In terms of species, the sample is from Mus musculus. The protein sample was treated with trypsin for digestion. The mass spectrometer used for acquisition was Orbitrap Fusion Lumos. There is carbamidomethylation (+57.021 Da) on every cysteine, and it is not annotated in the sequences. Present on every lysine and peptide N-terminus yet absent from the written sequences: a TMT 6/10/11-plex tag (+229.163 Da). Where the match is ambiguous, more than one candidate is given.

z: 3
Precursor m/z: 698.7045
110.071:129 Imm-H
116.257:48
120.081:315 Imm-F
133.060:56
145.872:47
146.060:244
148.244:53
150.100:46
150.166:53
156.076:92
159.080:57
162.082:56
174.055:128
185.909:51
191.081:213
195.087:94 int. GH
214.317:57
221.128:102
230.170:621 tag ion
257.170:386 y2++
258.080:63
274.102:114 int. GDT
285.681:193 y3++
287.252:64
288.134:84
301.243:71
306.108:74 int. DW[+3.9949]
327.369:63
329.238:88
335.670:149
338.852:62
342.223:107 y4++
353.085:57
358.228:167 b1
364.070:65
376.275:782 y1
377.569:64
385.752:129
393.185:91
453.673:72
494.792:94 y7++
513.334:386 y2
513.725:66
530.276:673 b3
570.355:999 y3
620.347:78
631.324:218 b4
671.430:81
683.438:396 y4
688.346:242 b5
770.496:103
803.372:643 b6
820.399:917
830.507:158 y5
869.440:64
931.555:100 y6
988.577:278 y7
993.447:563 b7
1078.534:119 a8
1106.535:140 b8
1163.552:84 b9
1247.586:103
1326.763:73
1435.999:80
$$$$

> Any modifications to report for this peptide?
Yes, it carries oxidation to kynurenine on W7.

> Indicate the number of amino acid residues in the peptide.
Its length is 15 residues.

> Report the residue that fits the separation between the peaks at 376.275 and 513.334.
Gap of 137.059 observed, consistent with residue mass 137.059 for histidine (H).

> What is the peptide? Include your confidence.
* QGDTGDW[+3.9949]IGTFLGHK, probable

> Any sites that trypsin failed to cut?
Count: 0.

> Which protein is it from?
Serine-threonine kinase receptor-associated protein (Strap, Q9Z1Z2), residues 45 to 59.

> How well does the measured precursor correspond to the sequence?
Using the theoretical m/z of 698.7055, one obtains an error of -1.5 ppm.